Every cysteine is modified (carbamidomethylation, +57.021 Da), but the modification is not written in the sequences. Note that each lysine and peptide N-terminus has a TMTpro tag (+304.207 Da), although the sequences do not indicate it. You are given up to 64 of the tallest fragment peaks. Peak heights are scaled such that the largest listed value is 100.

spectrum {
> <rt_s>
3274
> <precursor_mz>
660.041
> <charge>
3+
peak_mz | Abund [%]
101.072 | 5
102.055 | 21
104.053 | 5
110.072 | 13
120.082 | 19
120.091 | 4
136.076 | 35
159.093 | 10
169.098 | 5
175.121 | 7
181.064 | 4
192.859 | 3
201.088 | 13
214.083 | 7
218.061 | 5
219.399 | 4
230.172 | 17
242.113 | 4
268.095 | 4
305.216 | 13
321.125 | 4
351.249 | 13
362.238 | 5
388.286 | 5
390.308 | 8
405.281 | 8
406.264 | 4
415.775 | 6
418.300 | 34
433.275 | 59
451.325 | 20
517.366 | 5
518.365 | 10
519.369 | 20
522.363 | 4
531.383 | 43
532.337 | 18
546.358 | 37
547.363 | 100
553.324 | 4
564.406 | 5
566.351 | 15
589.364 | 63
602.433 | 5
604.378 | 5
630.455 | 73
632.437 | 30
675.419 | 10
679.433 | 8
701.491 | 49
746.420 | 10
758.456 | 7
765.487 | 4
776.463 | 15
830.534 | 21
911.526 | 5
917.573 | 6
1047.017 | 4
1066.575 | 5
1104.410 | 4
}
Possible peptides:
* IWATYQTMLDK (almost certain, 99%)
Formula: C79[13C]14H146N16[15N]4O24S
Calculated mass: 1977.0891 Da
Species: Mus musculus
Observed mass: 1977.101 Da
Labelled peaks:
* 101.072 = imm(Q)
* 104.053 = imm(M)
* 136.076 = imm(Y)
* 159.093 = imm(W)
* 305.216 = tag ion
* 390.308 = a1
* 418.300 = b1
* 451.325 = y1
* 566.351 = y2
* 604.378 = b2
* 675.419 = b3
* 679.433 = y3
* 758.456 = b4-H2O
* 776.463 = b4
* 911.526 = y5

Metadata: Sampled organism(s): Mus musculus. Enzyme: trypsin. Analysis was carried out on Orbitrap Fusion Lumos.